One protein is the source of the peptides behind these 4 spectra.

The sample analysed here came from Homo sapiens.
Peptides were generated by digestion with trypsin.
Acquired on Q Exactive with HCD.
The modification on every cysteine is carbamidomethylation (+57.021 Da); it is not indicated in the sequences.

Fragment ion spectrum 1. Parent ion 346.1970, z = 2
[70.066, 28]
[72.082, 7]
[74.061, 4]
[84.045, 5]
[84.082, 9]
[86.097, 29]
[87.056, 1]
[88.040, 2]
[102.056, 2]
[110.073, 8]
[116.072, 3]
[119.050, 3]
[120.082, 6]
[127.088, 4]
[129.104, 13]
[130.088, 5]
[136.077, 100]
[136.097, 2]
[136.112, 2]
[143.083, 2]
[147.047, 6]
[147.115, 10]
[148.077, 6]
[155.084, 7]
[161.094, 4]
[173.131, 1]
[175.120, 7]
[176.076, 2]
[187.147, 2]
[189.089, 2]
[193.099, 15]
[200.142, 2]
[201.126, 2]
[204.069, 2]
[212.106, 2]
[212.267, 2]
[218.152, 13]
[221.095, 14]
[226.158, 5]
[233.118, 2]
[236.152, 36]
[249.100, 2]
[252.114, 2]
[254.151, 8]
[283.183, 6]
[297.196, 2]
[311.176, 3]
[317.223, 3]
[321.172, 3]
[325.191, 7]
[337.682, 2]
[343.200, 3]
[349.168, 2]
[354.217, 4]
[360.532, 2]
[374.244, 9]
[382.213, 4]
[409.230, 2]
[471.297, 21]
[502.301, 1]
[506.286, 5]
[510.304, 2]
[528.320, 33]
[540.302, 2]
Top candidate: YGPGVAK (confident)
Peak identities: imm P 70.066; imm V 72.082; imm K-NH3 84.082; internal GP-CO 127.088; y1-H2O 129.104; y1-NH3 130.088; imm Y 136.077; y1 147.115; internal GP 155.084; a2 193.099; y2-H2O 200.142; y2-NH3 201.126; internal GPG 212.106; y2 218.152; b2 221.095; y5^2+ 236.152; internal PGV 254.151; internal GPGV 311.176; y3 317.223; internal PGVA 325.191; precursor-NH3^2+ 337.682; y4 374.244; y5 471.297; y6 528.320

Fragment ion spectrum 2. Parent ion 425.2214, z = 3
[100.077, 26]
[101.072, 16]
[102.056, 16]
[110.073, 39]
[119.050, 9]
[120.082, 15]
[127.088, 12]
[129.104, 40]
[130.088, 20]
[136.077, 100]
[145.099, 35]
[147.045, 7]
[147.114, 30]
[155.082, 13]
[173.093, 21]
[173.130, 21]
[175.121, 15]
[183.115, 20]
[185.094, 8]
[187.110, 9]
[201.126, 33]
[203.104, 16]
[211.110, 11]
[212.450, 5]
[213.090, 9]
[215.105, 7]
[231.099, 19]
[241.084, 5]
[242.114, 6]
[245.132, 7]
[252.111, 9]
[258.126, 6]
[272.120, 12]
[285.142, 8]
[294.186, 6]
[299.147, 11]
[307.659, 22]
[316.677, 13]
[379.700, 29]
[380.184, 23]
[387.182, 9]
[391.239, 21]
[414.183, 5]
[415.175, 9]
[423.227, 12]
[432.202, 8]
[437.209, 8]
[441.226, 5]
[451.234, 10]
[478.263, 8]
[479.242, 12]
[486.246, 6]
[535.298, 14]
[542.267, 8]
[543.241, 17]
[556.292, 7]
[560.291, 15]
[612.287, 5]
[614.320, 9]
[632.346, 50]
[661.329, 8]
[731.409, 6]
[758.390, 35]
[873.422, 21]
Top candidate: YGGHQVPGSPFK (confident)
Peak identities: imm Q 101.072; imm H 110.073; imm F 120.082; y1-H2O 129.104; y1-NH3 130.088; imm Y 136.077; y1 147.114; internal PGS 242.114; internal GGH 252.111; b5^2+ 272.120; y2 294.186; y6^2+ 316.677; a4 387.182; y3 391.239; b4 415.175; y4 478.263; y5 535.298; b5 543.241; y6-H2O 614.320; y6 632.346; y7 731.409

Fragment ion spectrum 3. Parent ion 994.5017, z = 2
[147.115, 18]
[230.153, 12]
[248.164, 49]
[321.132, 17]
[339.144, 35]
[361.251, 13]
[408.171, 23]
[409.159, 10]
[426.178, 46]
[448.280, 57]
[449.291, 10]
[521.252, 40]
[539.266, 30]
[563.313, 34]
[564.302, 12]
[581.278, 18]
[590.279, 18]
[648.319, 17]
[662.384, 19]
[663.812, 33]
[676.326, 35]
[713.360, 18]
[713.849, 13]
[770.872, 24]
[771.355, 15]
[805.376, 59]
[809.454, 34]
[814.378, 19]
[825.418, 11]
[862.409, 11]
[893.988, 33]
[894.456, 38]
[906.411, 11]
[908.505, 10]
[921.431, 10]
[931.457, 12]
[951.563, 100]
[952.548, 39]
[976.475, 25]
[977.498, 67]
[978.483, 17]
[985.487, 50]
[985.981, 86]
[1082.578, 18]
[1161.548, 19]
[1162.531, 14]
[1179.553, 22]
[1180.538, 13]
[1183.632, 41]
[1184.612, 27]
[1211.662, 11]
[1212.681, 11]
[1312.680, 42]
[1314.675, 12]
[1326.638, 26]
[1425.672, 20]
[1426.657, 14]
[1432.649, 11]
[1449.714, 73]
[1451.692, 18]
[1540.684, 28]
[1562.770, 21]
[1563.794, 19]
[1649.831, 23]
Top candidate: SNHSLHETSSVFVDSLTK (confident)
Peak identities: y1 147.115; y2-H2O 230.153; y2 248.164; b3-H2O 321.132; b3 339.144; y3 361.251; b4-H2O 408.171; b4 426.178; y4 448.280; b5-H2O 521.252; b5 539.266; y5 563.313; b11-H2O^2+ 581.278; b11^2+ 590.279; y12-NH3^2+ 648.319; y6 662.384; b12^2+ 663.812; b6 676.326; b13^2+ 713.360; b14^2+ 770.872; b15-H2O^2+ 805.376; y7 809.454; b15^2+ 814.378; y15^2+ 825.418; b16-NH3^2+ 862.409; b8 906.411; y8 908.505; b17^2+ 921.431; precursor-H2O^2+ 985.487; precursor-NH3^2+ 985.981; y10 1082.578; b11-H2O 1161.548; b11-NH3 1162.531; b11 1179.553; y11 1183.632; y12 1312.680; b12 1326.638; b13 1425.672; y13 1449.714; b14 1540.684; y15 1649.831

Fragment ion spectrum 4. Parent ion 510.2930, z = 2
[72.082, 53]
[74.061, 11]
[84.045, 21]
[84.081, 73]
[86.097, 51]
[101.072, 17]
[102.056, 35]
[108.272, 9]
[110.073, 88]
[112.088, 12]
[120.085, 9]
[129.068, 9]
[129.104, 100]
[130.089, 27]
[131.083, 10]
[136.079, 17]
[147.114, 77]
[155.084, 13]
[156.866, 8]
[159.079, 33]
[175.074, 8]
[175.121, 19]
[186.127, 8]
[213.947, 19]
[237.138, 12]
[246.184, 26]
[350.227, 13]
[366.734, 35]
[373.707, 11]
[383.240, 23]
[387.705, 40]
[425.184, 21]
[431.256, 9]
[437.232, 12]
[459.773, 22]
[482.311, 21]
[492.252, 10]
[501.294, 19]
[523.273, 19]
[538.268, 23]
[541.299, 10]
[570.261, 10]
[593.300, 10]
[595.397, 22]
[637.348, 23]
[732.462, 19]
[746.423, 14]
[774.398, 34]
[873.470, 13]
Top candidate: TGEHLVHVK (confident)
Peak identities: imm V 72.082; a1 74.061; imm E-H2O 84.045; imm K-NH3 84.081; imm L/I 86.097; imm E 102.056; imm H 110.073; y1-H2O 129.104; y1-NH3 130.089; a2 131.083; y1 147.114; b2 159.079; internal VH 237.138; y2 246.184; y6^2+ 366.734; y3 383.240; b7^2+ 387.705; b4 425.184; y7^2+ 431.256; b8^2+ 437.232; y8^2+ 459.773; y4 482.311; b5 538.268; y5 595.397; y6 732.462; b7 774.398; b8 873.470

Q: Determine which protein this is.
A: Filamin-A (FLNA, P21333).